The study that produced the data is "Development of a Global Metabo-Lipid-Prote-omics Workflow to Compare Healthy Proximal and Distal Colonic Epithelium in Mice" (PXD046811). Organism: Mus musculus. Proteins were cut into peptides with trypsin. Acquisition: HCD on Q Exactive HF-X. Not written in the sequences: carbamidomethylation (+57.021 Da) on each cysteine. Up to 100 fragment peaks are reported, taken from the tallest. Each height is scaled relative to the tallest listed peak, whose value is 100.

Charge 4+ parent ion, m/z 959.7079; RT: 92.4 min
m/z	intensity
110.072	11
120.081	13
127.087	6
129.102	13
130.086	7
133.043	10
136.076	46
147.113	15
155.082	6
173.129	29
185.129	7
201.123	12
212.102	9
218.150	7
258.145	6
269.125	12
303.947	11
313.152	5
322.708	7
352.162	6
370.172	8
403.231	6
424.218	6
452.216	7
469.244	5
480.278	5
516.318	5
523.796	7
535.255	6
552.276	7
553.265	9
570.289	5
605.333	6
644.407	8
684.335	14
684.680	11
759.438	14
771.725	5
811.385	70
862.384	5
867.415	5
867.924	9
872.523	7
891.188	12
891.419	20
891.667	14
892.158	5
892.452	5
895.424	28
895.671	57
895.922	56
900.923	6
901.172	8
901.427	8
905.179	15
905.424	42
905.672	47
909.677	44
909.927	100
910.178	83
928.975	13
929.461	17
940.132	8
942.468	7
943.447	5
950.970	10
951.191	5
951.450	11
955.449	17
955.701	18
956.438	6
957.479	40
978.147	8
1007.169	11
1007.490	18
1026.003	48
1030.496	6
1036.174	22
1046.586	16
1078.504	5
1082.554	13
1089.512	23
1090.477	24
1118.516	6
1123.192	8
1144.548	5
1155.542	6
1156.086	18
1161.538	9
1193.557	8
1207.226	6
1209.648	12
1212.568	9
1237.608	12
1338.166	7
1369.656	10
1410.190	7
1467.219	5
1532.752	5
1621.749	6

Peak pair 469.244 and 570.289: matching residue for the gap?
The interval measures 101.045 and matches threonine (T), residue mass 101.048.

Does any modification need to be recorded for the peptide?
Negative.

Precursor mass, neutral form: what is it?
M = (m/z − 1.00728) × 4 = 3834.802 Da.

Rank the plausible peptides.
1) SLGPNTCSSNGSSLYFIHGPNLYCYSSIDKLNAAK 99%

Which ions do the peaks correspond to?
110.072: imm. H; 120.081: imm. F; 129.102: y1-H2O; 130.086: y1-NH3; 133.043: imm. C(cam); 136.076: imm. Y; 147.113: y1; 173.129: a2; 201.123: b2; 218.150: y2; 258.145: b3; 269.125: internal GPN; 313.152: internal PNT; 322.708: y6++; 370.172: internal GPNT; 403.231: y4; 452.216: b5-NH3; 469.244: b5; 480.278: y9++; 516.318: y5; 523.796: y10++; 552.276: b6-H2O; 553.265: b6-NH3; 570.289: b6; 605.333: y11++; 644.407: y6; 684.335: y18+++; 759.438: y7; 872.523: y8; 895.424: y32++++; 895.671: y32++++ isotope; 895.922: y32++++ 2nd isotope; 909.677: y33++++; 909.927: y33++++ isotope; 910.178: y33++++ 2nd isotope; 928.975: y16++; 940.132: y25+++; 955.449: prec-NH3++++; 955.701: prec-NH3++++ isotope; 957.479: y17++; 978.147: y26+++; 1007.169: y27+++; 1026.003: y18++; 1036.174: y28+++; 1046.586: y10; 1082.554: y19++; 1089.512: y29+++; 1123.192: y30+++; 1156.086: y20++; 1193.557: y32+++; 1209.648: y11; 1212.568: y33+++; 1237.608: y21++; 1369.656: y12; 1532.752: y13